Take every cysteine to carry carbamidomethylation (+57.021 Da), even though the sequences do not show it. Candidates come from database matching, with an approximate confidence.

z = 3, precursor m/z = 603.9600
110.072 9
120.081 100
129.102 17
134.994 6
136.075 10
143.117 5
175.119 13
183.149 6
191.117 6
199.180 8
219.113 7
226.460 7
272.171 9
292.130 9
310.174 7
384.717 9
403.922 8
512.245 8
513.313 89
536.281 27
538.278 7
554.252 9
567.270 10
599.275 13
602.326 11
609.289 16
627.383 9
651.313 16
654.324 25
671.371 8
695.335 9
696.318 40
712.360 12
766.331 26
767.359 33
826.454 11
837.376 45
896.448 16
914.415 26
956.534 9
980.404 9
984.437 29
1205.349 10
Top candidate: NENQLIIFADDTYPR at M+1, 90%
Modified residues: none
Elemental formula: C80H121N21O27
Explained intensity: 43%
Bond coverage: 9 of 14
Measured neutral mass: 1808.858 Da (M+1 peak)
Residues whose order the peaks leave open: N1-L5, T12-Y13
What each peak is: 120.081 immonium F, 837.376 y7, 984.437 y8, 536.281 y4, 766.331 y6, 651.313 y5, 175.119 y1, 599.275 b5, 712.360 b6, 136.075 immonium Y, 272.171 y2, 695.335 b6-NH3, 219.113 FA internal, 191.117 FA-CO internal

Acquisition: The biological material was derived from Homo sapiens. Proteolytic enzyme: trypsin. The fragments were produced by HCD.